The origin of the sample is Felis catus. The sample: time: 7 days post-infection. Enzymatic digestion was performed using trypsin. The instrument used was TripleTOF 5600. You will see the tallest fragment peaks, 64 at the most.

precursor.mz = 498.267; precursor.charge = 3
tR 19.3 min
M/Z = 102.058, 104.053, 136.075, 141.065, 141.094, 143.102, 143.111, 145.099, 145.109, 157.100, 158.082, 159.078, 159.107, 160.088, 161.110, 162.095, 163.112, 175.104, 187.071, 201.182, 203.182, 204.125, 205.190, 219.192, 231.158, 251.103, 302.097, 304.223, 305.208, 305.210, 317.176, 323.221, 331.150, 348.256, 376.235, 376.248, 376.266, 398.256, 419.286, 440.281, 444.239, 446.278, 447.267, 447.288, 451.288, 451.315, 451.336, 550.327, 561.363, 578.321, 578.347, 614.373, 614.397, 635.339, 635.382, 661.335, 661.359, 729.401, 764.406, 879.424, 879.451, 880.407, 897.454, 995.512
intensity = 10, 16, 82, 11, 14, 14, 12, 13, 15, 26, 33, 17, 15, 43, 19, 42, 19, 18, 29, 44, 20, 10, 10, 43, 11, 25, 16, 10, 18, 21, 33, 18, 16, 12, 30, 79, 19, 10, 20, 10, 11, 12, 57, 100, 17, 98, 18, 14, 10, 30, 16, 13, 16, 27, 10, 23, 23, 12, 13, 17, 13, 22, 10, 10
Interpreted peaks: 451.315 y_1, 614.373 y_2, 729.401 y_3, 376.248 b_1, 447.288 b_2, 578.321 b_3, 635.339 b_4, 764.406 b_5, 879.424 b_6, 897.454 y_5-H2O, 348.256 a_1, 419.286 a_2, 550.327 a_3, 302.097 GED internal, 104.053 imm(M), 136.075 imm(Y), 305.210 intact tag
Possible peptides:
1) [iTRAQ8plex]-AAMGEDYK[iTRAQ8plex] (0.99)
Modifications: an iTRAQ 8-plex tag on the N-terminus and an iTRAQ 8-plex tag on K8
Chemical formula: C51[13C]14H105N15[15N]2O20S
Calculated mass: 1491.7853 Da
Protein match: Tryptophan--tRNA ligase, cytoplasmic (WARS1, A0ABI7XNA1)
Organism: Felis catus